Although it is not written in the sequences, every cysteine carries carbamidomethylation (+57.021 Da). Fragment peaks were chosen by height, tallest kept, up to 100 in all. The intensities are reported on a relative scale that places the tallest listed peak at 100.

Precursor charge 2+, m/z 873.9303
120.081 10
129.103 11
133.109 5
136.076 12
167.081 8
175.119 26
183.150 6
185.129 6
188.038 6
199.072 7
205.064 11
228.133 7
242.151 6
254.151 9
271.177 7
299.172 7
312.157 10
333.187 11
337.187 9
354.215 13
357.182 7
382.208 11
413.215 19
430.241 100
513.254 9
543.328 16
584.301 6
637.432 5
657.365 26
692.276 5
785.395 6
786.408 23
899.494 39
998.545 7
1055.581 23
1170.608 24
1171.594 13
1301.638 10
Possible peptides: {"AGLGM(+15.99)MDGVLENIPSAR": 0.75, "AGLGMM(+15.99)DGVLENIPSAR": 0.20}
Too few site-determining ions to place the modification firmly.
Protein match: Uracil phosphoribosyltransferase (upp, B4EY88); Position in protein: 79-95; Species: Proteus mirabilis; Observed mass: 1745.846 Da
Ions assigned, taking the likeliest candidate:
- y1, 175.119
- y3, 333.187
- y4, 430.241
- y5, 543.328
- y6, 657.365
- y7, 786.408
- y8, 899.494
- y9, 998.545
- y10, 1055.581
- y11, 1170.608
- y12, 1301.638
- b3, 242.151
- b4, 299.172
- b7, 692.276
- y4-NH3, 413.215
- b5-CH4SO, 382.208
- a4, 271.177
- GM(+15.99) internal, 205.064
- NI internal, 228.133

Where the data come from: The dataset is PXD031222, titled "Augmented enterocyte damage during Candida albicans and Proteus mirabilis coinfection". Organisms in this study: Candida albicans and Proteus mirabilis HI4320. Conditions of this sample: strain: HI4320; medium: KBM cell culture medium; treatment: none (unconditioned medium); time: 5 h. The peptides come from proteins digested with trypsin. Which instrument? Q Exactive HF.